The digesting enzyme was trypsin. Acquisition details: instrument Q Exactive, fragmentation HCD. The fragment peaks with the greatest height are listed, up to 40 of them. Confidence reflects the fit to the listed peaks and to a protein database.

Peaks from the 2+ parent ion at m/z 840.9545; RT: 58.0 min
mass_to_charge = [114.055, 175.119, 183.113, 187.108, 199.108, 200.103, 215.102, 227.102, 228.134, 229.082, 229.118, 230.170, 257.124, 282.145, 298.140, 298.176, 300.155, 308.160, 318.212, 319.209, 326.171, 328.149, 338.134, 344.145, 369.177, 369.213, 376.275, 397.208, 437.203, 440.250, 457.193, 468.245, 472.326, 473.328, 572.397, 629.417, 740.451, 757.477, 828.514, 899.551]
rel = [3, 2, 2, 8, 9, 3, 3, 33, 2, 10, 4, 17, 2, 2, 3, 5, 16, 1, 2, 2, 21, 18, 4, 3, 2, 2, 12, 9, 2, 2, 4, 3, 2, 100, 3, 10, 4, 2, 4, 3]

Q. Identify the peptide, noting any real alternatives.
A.
* [+42.0106]-ADVEPEVAAQGVPK[+229.1629] - 0.99

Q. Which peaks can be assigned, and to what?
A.
mz,ion
376.28,y1 +K[+229.1629]
473.33,y2 +P
572.40,y3 +V
629.42,y4 +G
757.48,y5 +Q
828.51,y6 +A
899.55,y7 +A
114.06,b1 +[+42.0106]-A
229.08,b2 +D
328.15,b3 +V
457.19,b4 +E
740.45,y5-NH3
300.16,a3
187.11,internal DV-CO
199.11,internal EP-CO
200.10,internal AQ
215.10,internal DV
227.10,internal EP
229.12,internal VE
257.12,internal AQG
308.16,internal VEP-H2O
326.17,internal VEP
344.15,internal DVE
397.21,internal PEVA
468.25,internal PEVAA
230.17,whole tag

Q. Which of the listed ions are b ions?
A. b1, b2, b3 and b4.

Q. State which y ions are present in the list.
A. y1, y2, y3, y4, y5, y6 and y7.

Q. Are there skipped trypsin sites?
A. Missed sites: 0.